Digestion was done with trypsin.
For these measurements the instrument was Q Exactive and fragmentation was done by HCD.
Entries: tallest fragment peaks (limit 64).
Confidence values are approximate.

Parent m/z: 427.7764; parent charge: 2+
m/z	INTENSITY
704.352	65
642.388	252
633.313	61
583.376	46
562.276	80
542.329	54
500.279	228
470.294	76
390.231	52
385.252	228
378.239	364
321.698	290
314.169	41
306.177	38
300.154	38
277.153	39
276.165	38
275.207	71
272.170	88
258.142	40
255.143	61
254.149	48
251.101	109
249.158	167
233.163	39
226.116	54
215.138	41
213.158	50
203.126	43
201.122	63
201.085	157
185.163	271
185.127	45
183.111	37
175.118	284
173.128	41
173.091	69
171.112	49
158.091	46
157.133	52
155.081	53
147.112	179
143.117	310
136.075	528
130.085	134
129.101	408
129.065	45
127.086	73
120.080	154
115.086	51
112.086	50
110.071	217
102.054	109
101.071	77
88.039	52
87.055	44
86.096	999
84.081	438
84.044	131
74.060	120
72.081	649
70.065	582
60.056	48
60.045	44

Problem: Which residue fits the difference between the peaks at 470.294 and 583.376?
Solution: The residue mass of leucine or isoleucine (L/I) is 113.084, which matches the gap of 113.082.

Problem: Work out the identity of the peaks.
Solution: immonium L/I at 86.096, immonium V at 72.081, immonium P at 70.065, immonium K-17 at 84.081, y6^2 at 378.239, y1 at 175.118, y3 at 385.252, immonium E-18 at 84.044, immonium E at 102.054, y2 at 272.170, b4 at 470.294, y2-17 at 255.143, immonium R-17 at 112.086, y1-17 at 158.091, b5 at 583.376

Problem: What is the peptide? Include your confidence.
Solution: VKEILPR - 85%
Apparently also in the isolation window: YLAEVAAGDDKK, 3+, precursor 427.22. Ions: y1 at 147.112, y2 at 275.207, b2 at 277.153, y3 at 390.231, y5 at 562.276, y6 at 633.313, y7 at 704.352